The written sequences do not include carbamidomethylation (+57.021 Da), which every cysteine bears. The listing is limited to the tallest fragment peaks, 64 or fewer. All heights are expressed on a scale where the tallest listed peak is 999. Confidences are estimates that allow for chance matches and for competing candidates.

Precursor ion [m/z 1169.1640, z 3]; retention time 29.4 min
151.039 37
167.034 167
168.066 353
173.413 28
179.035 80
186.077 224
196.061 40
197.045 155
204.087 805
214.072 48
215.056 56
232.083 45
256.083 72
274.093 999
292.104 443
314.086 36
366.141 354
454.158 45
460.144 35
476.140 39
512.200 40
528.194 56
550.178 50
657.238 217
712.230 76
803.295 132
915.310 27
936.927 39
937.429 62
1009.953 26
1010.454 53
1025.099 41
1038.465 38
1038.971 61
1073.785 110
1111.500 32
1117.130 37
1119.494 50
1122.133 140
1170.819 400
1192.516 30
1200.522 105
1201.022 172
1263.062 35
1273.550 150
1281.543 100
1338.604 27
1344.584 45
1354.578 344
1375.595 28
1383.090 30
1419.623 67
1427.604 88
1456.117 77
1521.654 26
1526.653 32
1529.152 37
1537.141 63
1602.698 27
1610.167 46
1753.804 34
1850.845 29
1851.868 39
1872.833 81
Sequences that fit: unidentified
Observed mass: 3504.470 Da

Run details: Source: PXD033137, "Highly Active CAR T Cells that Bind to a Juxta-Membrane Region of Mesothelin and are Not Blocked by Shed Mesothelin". The sample under study is from Homo sapiens. Shed MSLN isolated from ascites on an SS1P immunotoxin anti-MSLN affinity column (NHS-Sepharose), eluted at pH 3.0, fractionated, trypsin digested; LC-MS/MS on Orbitrap Fusion. Conditions of this sample: extract: anti-MSLN affinity-purified shed MSLN, trypsin digest; fraction: pooled fractions. Peptides were generated by digestion with trypsin. Acquisition instrument: Orbitrap Fusion.